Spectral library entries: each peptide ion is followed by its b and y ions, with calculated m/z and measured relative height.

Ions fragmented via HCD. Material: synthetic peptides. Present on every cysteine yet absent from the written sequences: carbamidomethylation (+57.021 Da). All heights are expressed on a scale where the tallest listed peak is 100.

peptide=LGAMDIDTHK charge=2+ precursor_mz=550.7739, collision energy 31
147.113 57 "y1", 171.113 100 "b2", 242.150 55 "b3", 284.172 25 "y2", 307.169 1 "y5(2+)", 364.682 4 "y6(2+)", 373.190 3 "b4", 385.219 29 "y3",
430.203 22 "y7(2+)", 465.721 15 "y8(2+)", 477.721 2 "b9(2+)", 488.217 6 "b5", 494.232 29 "y9(2+)", 500.246 25 "y4", 613.330 30 "y5", 716.328 2 "b7",
728.357 62 "y6", 817.376 1 "b8", 859.398 32 "y7", 930.435 16 "y8", 954.435 1 "b9", 987.456 53 "y9"

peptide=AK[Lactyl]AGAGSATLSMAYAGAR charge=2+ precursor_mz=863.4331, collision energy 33
175.119 12 "y1", 272.160 63 "b2", 303.178 11 "y3", 343.198 31 "b3", 374.215 13 "y4", 400.219 13 "b4", 471.256 4 "b5", 528.278 3 "b6",
537.278 12 "y5", 608.315 14 "y6", 615.310 3 "b7", 739.356 13 "y7", 826.388 46 "y8", 939.472 26 "y9", 1040.519 53 "y10", 1111.556 35 "y11",
1198.589 32 "y12", 1255.610 84 "y13", 1326.647 24 "y14", 1383.669 71 "y15", 1454.706 100 "y16"

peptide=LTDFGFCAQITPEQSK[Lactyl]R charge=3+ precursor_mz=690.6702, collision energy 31
175.119 11 "y1", 215.139 10 "b2", 295.666 1 "y4(2+)", 330.166 7 "b3", 360.188 2 "y5(2+)", 375.235 3 "y2", 408.714 37 "y6(2+)", 459.238 9 "y7(2+)",
462.267 9 "y3", 477.234 5 "b4", 534.256 1 "b5", 579.809 1 "y9(2+)", 590.326 13 "y4", 615.328 1 "y10(2+)", 681.324 5 "b6", 719.368 9 "y5",
816.421 100 "y6", 917.469 25 "y7", 928.436 1 "y15(2+)", 948.446 1 "b16(2+)", 1030.553 11 "y8", 1153.535 1 "b10", 1158.611 2 "y9", 1229.648 4 "y10"

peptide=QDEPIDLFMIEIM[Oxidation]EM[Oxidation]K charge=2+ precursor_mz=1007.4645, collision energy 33
147.113 37 "y1", 244.093 100 "b2", 294.148 25 "y2", 373.135 66 "b3", 423.191 25 "y3", 570.226 37 "y4", 583.272 22 "b5", 683.310 26 "y5",
812.353 53 "y6", 925.437 27 "y7", 958.452 20 "b8", 1056.477 50 "y8", 1203.546 37 "y9"